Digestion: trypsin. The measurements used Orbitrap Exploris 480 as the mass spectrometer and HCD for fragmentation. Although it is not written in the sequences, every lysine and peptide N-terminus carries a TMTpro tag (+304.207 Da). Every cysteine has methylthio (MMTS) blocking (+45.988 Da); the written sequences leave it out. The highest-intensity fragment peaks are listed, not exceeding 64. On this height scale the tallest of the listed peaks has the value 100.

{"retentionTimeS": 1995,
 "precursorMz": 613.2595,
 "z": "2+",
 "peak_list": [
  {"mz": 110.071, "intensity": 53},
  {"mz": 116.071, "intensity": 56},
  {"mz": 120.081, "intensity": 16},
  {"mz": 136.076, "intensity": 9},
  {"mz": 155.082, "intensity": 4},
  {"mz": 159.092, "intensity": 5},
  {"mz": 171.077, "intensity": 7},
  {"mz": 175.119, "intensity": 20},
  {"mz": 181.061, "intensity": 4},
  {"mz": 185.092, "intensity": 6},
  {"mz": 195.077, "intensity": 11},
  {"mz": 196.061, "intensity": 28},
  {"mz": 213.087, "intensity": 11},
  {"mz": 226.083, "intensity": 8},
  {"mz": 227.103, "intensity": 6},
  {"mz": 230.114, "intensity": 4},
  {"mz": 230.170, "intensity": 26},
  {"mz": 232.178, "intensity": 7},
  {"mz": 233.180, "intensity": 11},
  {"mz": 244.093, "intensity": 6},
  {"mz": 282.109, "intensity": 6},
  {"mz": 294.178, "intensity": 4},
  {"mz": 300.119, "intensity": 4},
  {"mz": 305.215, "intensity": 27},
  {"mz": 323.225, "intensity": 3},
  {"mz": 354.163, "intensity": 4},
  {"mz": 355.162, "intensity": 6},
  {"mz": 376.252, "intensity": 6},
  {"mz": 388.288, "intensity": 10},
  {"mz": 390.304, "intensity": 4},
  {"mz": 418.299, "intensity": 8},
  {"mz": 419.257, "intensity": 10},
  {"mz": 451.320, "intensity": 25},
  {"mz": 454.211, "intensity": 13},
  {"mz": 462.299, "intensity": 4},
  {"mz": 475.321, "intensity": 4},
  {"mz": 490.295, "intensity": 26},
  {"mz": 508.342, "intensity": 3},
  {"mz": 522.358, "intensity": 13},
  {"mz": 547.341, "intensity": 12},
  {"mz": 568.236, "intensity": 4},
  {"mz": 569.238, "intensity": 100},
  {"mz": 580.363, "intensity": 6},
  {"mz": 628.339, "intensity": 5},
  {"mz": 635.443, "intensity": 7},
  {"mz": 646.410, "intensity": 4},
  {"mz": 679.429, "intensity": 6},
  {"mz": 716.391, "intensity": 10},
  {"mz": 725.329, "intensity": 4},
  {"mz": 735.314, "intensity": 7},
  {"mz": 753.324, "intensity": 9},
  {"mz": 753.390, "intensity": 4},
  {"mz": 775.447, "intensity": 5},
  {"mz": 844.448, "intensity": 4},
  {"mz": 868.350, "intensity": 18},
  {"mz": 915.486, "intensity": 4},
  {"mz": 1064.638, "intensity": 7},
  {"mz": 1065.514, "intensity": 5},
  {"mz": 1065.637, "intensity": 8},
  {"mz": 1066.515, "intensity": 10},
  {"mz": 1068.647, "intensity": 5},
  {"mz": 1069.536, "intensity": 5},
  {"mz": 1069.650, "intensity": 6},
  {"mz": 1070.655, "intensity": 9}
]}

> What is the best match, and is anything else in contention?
{"CDPSDQNP": "high, 99%"}

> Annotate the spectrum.
b2 (569.238), y1 (116.071), tag ion (305.215), b5 (868.350), b1 (454.211), y2-NH3 (213.087), b4 (753.324), b4-H2O (735.314), int(DPS-H2O) (282.109), a4 (725.329), y2 (230.114), int(DPS) (300.119)